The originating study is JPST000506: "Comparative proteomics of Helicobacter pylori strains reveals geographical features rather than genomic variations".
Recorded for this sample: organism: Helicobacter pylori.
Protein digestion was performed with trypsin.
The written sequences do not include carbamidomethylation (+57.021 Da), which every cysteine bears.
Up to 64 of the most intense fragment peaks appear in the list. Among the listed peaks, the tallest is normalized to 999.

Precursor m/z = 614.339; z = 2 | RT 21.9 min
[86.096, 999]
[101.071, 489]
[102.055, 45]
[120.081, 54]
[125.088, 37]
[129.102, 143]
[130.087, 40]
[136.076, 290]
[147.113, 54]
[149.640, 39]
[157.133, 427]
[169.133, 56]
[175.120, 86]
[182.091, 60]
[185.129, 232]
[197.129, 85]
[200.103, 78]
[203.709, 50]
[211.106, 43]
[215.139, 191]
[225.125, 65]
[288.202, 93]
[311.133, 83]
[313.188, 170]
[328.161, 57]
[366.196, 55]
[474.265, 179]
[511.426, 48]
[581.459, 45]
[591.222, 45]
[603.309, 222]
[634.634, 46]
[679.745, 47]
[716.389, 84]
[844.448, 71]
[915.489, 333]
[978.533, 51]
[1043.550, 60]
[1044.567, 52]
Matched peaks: 86.10 (L/I immonium), 101.07 (Q immonium), 102.06 (E immonium), 157.13 (a(2)), 175.12 (y(1)), 185.13 (b(2)), 200.10 (int. QA), 288.20 (y(2)), 313.19 (b(3)), 328.16 (int. QAQ), 474.27 (y(4)), 603.31 (y(5)), 716.39 (y(6)), 844.45 (y(7)), 915.49 (y(8)), 1043.55 (y(9))
Leading candidate: AIQAQIEGELR [0.99]
Mods: none
Monoisotopic mass: 1226.6619 Da
Bond coverage: 8 of 10
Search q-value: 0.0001